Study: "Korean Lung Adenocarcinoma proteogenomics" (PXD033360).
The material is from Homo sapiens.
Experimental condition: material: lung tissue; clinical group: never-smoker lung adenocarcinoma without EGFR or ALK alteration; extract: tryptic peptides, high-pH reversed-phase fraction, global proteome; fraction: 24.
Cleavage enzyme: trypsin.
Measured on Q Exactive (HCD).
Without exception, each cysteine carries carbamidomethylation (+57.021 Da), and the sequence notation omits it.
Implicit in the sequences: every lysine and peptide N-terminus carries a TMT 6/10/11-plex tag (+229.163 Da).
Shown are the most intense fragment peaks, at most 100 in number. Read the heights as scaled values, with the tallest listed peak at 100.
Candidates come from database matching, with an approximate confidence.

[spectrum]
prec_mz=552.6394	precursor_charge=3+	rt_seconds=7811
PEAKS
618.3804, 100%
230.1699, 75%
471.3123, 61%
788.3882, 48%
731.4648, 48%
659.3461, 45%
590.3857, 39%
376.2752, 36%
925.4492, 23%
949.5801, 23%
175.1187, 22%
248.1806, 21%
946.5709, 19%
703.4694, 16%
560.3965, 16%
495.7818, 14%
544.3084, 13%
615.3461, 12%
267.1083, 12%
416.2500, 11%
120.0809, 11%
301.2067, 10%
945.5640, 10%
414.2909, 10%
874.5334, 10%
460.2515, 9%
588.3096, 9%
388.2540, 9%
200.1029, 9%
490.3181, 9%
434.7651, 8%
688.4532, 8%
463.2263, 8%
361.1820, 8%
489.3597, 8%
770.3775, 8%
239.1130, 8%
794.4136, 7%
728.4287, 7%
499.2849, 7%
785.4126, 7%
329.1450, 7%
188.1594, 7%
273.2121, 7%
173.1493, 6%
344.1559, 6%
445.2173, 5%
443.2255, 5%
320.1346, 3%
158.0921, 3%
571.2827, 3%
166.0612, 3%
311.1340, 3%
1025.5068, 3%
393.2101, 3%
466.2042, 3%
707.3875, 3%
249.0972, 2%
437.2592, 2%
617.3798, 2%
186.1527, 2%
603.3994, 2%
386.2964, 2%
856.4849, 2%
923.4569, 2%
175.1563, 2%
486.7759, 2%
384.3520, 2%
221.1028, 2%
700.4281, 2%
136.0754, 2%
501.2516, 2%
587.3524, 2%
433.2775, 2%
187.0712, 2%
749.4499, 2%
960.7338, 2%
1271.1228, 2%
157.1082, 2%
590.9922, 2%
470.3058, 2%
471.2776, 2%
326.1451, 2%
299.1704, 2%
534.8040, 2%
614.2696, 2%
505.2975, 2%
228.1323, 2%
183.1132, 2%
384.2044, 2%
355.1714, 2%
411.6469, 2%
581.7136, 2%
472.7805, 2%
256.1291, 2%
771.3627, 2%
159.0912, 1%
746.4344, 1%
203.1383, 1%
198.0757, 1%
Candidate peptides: {"ALGFIHEAQVGER": 0.99}
Elemental formula: C71[13C]4H119N20[15N]O21; Theoretical neutral mass: 1654.8994 Da; Mass error: -1.8 ppm; Share of listed intensity explained: 66%; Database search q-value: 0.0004; Protein match: Amphoterin-induced protein 2 (AMIGO2, Q86SJ2); Residues: 293-305; Observed mass: 1654.896 Da; Stretches of unproven order: G11-E12
Peak assignments: b4+ (618.3804); whole tag (230.1699); b3+ (471.3123); y7+ (788.3882); b5+ (731.4648); y6+ (659.3461); a4+ (590.3857); y8+ (925.4492); y1+ (175.1187); a5+ (703.4694); int. HE (267.1083); Imm-F (120.0809); b1+ (301.2067); b2+ (414.2909); y4+ (460.2515); y5+ (588.3096); int. AQ (200.1029); b6++ (434.7651); y8++ (463.2263); y3+ (361.1820); y7-H2O+ (770.3775); int. HE-CO (239.1130); b7++ (499.2849); int. EAQ (329.1450); a1+ (273.2121); y3-NH3+ (344.1559); y4-NH3+ (443.2255); y1-NH3+ (158.0921); y5-NH3+ (571.2827); int. EAQ-H2O (311.1340); int. HEAQ (466.2042); int. HE-H2O (249.0972); a2+ (386.2964); int. GE (187.0712); y1-H2O+ (157.1082); int. AQV (299.1704); b8++ (534.8040); int. QV (228.1323); y7-NH3+ (771.3627)